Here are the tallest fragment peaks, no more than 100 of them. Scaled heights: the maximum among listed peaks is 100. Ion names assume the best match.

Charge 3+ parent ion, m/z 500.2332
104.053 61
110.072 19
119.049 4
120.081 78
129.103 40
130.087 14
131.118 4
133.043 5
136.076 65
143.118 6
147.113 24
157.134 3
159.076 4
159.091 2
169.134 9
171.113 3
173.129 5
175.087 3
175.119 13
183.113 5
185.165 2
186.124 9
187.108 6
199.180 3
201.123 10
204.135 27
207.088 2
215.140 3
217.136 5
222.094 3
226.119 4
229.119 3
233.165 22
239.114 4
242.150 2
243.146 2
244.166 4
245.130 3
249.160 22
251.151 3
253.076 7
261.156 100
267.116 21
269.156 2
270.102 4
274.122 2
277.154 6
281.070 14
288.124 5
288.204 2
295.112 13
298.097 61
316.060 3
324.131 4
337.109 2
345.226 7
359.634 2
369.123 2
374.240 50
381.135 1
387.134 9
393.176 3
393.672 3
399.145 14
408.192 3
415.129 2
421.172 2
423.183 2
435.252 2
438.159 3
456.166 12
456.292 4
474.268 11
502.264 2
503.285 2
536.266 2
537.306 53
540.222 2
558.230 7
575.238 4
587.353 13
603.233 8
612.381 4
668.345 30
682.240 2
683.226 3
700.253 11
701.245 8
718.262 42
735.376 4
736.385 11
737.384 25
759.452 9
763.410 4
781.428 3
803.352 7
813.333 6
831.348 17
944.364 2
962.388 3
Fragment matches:
m/z 147.113: y1 +K
m/z 204.135: y2 +G
m/z 261.156: y3 +G
m/z 374.240: y4 +I
m/z 537.306: y5 +Y
m/z 269.156: y5++
m/z 668.345: y6 +M
m/z 781.428: y7 +L
m/z 298.097: b2 +C[Carbamidomethyl]H
m/z 399.145: b3 +T
m/z 456.166: b4 +G
m/z 603.233: b5 +F
m/z 718.262: b6 +D
m/z 359.634: b6++
m/z 831.348: b7 +L
m/z 962.388: b8 +M
m/z 129.103: y1-H2O
m/z 130.087: y1-NH3
m/z 186.124: y2-H2O
m/z 187.108: y2-NH3
m/z 243.146: y3-H2O
m/z 381.135: b3-H2O
m/z 438.159: b4-H2O
m/z 700.253: b6-H2O
m/z 813.333: b7-H2O
m/z 133.043: a1
m/z 270.102: a2
m/z 575.238: a5
m/z 803.352: a7
m/z 143.118: int. IG-CO
m/z 159.076: int. TG
m/z 171.113: int. IG
m/z 201.123: int. DL-CO
m/z 229.119: int. DL
m/z 239.114: int. HT
m/z 249.160: int. YI-CO
m/z 267.116: int. MY-CO
m/z 277.154: int. YI
m/z 295.112: int. MY
m/z 421.172: int. TGFD
m/z 104.053: imm M
m/z 110.072: imm H
m/z 120.081: imm F
m/z 136.076: imm Y
Ranking:
1) C[Carbamidomethyl]HTGFDLMYIGGK (firm, 99%)
Modifications: carbamidomethylation on C1
Backbone bonds with an ion: 11 of 12
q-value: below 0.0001
Organism: Mus musculus
Measured neutral mass: 1497.678 Da
Order not shown by the fragments: C1-H2

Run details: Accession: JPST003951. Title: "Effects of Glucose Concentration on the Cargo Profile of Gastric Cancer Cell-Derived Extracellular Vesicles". The sample material stems from Mus musculus. Sample details: strain: GAN-KP gastric cancer cells; material: extracellular vesicles from conditioned medium. Proteins were subjected to digestion with trypsin. MS/MS acquired on Q Exactive.